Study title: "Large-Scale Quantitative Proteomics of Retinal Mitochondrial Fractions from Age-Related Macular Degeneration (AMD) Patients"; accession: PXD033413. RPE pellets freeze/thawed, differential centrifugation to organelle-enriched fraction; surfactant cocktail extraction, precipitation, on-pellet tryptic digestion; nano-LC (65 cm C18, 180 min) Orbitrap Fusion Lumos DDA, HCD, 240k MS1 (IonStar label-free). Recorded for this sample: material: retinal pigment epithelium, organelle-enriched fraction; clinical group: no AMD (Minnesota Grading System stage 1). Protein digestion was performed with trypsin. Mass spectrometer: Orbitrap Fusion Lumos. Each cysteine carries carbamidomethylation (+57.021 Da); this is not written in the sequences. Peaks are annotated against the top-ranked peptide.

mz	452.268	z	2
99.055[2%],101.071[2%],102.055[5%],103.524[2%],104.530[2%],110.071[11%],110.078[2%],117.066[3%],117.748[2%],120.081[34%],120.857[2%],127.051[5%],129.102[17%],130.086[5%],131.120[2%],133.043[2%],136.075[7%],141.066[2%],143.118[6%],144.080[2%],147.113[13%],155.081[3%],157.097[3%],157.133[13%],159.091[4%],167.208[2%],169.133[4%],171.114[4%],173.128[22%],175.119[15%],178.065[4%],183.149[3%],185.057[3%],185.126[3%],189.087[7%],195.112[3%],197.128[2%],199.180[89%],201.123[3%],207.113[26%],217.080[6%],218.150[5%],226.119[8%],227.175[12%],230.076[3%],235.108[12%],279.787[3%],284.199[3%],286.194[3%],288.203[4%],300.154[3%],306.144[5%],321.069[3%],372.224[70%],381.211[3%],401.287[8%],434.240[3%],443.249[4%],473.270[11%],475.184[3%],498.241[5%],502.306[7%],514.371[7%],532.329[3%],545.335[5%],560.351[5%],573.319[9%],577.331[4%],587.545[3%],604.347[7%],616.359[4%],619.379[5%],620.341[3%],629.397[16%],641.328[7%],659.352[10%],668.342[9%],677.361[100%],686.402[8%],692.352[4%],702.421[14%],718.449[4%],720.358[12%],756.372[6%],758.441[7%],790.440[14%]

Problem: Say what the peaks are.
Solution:
y1 +K: 147.11
y2 +A: 218.15
y4 +PG: 372.22
y5 +T: 473.27
y6 +F: 620.34
y7 +G: 677.36
y8 +I: 790.44
b2 +LI: 227.18
b3 +G: 284.20
y1-H2O: 129.10
y1-NH3: 130.09
y2-NH3: 201.12
y7-H2O: 659.35
a2: 199.18
int. IG-CO: 143.12
int. PG: 155.08
int. IG: 171.11
int. PGA: 226.12
int. GFT: 306.14
F immonium: 120.08

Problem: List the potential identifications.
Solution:
#1 LIGFTPGAK [0.99]

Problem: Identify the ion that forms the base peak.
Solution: Peak m/z 677.361 -> y7: the last 7 residues (GFTPGAK), charge 1+.

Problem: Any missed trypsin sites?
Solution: No.